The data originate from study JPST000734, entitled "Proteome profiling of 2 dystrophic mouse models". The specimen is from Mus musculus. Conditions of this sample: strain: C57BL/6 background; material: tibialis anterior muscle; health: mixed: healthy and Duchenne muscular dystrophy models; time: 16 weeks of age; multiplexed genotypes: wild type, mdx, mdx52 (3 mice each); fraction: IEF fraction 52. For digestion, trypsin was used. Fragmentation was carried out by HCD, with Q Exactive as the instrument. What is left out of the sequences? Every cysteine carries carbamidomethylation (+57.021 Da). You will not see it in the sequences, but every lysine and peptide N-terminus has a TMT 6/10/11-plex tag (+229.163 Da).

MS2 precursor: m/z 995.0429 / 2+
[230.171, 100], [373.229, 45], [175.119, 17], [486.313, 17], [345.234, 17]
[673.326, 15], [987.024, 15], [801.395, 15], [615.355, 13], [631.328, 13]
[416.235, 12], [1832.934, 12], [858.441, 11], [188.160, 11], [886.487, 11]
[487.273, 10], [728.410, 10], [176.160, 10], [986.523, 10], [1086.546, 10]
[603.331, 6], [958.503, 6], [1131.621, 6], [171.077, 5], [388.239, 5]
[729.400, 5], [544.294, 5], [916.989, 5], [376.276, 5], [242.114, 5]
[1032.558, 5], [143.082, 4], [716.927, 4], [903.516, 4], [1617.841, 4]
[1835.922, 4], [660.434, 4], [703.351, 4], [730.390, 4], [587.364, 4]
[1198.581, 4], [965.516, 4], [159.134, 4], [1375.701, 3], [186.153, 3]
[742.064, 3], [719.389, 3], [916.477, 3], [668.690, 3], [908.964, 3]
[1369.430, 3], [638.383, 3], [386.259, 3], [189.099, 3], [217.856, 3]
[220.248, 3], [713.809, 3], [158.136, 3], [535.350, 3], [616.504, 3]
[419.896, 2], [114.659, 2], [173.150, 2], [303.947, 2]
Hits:
  E[+14.0157]LENEVENEQKR (90%)
Theoretical neutral mass: 1988.0580 Da
Precursor neutral mass: 1988.071 Da
Residues the ladder does not order: N8-E9, Q10-K11
Assignments:
* 230.171 = tag ion
* 373.229 = b1
* 175.119 = y1
* 486.313 = b2
* 345.234 = a1
* 987.024 = prec-NH3(2+) iso1
* 615.355 = b3
* 858.441 = b5
* 886.487 = y5-NH3
* 986.523 = prec-NH3(2+)
* 1086.546 = b7
* 1131.621 = y7
* 729.400 = b4
* 1032.558 = y6
* 903.516 = y5
* 660.434 = y3
* 587.364 = a3